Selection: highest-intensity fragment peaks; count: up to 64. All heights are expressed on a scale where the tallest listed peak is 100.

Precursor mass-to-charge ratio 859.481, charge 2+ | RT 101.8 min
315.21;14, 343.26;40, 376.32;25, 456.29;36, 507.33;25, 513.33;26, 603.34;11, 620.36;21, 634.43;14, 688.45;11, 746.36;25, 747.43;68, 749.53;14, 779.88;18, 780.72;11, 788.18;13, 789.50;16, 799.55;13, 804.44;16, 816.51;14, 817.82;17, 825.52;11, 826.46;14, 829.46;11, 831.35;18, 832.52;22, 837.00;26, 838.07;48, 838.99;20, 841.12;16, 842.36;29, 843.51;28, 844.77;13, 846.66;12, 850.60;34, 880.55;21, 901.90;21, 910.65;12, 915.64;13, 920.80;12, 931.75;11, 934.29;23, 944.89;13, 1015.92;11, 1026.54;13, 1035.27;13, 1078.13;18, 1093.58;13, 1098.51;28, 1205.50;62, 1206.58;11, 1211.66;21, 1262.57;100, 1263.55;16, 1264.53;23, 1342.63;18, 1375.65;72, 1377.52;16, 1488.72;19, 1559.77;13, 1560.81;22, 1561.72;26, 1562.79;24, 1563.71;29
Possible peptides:
1) (+229.16)-LLGPC(+125.05)MEIMK(+229.16), 0.99
PTMs: a TMT 6/10/11-plex tag on the N-terminus, N-ethylmaleimide on C5 and a TMT 6/10/11-plex tag on K10 | Molecular formula: C71[13C]8H134N14[15N]2O19S3 | Calculated mass: 1716.9382 Da | Intensity explained: 42% | Backbone bonds with an ion: 8 of 9 | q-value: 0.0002 | Protein match: cAMP-dependent protein kinase type II-beta regulatory subunit (Prkar2b, P31324) | Stretches of unproven order: P4-C5
Assigned peaks:
- 315.21: a1
- 343.26: b1
- 376.32: y1
- 456.29: b2
- 507.33: y2
- 513.33: b3
- 603.34: y3-NH3 or y7^2
- 620.36: y3
- 688.45: y9^2
- 749.53: y4
- 850.60: precursor-H2O^2
- 880.55: y5
- 1098.51: b7
- 1205.50: y7
- 1206.58: y7+i
- 1211.66: b8
- 1262.57: y8
- 1263.55: y8+i
- 1342.63: b9
- 1375.65: y9

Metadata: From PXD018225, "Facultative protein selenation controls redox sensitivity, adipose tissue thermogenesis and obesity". Taxon: Mus musculus. The study developed a mass spectrometric method to detect selenium incorporated into proteins in place of sulfur, focusing on thermogenic adipose tissue in mice. It examined facultative selenocysteine incorporation at cysteine sites such as UCP1 C253 and the effect of dietary selenium supplementation. Protein digestion was performed with trypsin. Measured on LTQ Orbitrap Velos (CID). Low-resolution MS/MS; allow 0.5 m/z on fragment masses.